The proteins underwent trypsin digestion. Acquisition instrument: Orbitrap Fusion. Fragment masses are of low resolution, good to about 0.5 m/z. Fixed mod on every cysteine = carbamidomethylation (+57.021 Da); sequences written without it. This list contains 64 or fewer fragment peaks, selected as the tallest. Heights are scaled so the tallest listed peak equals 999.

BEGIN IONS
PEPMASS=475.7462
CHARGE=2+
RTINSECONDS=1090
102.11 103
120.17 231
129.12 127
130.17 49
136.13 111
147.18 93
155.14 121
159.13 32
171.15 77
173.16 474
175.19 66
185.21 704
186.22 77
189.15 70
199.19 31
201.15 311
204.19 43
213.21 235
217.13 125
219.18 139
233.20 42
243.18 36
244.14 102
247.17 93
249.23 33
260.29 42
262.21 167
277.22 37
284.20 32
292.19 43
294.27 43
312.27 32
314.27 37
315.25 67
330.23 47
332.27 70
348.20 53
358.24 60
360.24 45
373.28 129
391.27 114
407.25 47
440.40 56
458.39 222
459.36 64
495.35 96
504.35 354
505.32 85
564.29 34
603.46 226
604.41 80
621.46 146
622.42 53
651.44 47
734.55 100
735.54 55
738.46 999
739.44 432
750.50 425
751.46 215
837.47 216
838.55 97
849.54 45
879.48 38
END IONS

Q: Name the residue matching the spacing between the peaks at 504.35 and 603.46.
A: The residue matching the gap of 99.11 is valine (V), residue mass 99.07.

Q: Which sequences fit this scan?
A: AEFVLEDK
Probability correct: 99%

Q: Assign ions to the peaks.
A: {"y1": 147.18, "y2": 262.21, "y3": 391.27, "y4": 504.35, "y5": 603.46, "y6": 750.50, "y7": 879.48, "y7^2+": 440.40, "b2": 201.15, "b3": 348.20, "y1-18": 129.12, "y3-18": 373.28, "b3-18": 330.23, "a2": 173.16, "imm F": 120.17, "y4 iso1": 505.32, "y5 iso1": 604.41, "y6 iso1": 751.46}

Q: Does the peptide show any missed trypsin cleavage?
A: None were missed.

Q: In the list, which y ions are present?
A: y1, y2, y3, y4, y5, y6 and y7.